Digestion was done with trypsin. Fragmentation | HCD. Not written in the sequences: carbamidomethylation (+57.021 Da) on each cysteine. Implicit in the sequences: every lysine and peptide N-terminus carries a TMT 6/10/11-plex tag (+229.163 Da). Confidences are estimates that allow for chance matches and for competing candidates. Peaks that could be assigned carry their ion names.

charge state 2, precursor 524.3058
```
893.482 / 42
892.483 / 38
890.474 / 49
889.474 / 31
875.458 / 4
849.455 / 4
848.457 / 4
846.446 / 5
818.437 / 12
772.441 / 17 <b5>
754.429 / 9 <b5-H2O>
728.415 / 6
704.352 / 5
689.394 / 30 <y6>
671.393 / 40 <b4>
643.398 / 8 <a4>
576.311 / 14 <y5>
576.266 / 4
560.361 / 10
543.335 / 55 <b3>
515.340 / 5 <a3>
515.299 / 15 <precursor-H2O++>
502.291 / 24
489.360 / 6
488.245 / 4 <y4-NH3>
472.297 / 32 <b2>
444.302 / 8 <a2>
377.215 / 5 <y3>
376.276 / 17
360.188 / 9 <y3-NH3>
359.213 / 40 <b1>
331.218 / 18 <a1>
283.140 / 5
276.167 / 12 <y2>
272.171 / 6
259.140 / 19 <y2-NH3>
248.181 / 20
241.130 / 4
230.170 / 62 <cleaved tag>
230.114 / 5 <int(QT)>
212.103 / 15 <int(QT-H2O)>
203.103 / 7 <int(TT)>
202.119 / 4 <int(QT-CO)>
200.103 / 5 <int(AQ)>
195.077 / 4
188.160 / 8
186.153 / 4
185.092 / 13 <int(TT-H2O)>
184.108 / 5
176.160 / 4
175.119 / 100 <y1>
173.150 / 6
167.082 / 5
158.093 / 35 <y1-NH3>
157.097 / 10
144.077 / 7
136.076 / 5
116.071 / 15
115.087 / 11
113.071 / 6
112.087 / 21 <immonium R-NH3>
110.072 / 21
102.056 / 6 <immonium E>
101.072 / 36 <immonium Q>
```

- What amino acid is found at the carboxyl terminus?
  Arginine (R).

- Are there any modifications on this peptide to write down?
  Modifications to report: none.

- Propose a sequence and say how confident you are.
  ELAQTTR [confident, 99%]

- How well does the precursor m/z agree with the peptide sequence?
  From the calculated m/z, 524.3034, an error of +4.5 ppm follows.

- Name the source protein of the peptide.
  T-complex protein 1 subunit theta (CCT8, P50990), residues 38 to 44.